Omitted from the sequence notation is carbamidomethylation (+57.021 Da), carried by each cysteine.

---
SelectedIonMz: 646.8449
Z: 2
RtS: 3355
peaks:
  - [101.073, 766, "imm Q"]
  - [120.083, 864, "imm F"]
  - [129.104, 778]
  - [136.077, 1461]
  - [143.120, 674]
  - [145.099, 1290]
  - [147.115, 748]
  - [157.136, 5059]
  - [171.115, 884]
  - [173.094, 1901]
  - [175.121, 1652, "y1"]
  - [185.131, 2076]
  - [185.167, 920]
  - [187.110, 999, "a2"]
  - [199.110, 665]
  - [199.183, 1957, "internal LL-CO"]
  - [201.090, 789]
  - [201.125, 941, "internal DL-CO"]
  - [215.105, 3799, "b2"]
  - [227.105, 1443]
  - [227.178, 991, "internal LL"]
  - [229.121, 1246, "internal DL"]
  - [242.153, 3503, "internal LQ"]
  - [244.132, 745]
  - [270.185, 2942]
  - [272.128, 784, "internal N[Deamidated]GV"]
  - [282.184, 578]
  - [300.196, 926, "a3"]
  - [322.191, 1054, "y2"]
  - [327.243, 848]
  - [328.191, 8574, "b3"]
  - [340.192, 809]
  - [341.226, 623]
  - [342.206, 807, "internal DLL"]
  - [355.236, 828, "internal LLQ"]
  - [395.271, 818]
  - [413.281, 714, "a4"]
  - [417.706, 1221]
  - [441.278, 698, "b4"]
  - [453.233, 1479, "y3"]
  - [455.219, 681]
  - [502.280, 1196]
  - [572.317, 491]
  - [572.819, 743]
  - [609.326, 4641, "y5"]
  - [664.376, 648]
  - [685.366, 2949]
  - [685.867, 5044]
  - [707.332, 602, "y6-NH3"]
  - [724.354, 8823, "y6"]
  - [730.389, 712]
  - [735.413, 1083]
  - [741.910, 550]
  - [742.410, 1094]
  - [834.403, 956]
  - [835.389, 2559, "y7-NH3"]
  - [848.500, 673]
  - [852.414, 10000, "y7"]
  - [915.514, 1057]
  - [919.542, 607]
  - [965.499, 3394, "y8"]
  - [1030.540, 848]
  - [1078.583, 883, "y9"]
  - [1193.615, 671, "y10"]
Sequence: VDLLQN[Deamidated]GVMFR
Probability: 0.99
PTMs: deamidation on N6; Molecular formula: C57H93N15O17S; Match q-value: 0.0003; Source protein: DNA topoisomerase 1 (topA, A0AAW9K402)

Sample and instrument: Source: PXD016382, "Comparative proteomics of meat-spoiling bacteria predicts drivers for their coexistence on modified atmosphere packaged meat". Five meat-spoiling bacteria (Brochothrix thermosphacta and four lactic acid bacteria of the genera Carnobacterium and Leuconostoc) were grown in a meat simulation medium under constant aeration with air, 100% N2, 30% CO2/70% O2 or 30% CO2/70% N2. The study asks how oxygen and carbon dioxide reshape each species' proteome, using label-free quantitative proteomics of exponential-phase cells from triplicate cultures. Conditions of this sample: material: bacterial cells; medium: meat simulation medium; time: exponential growth phase. Proteins were subjected to digestion with trypsin. Fragmentation by HCD; spectra measured on Q Exactive HF-X.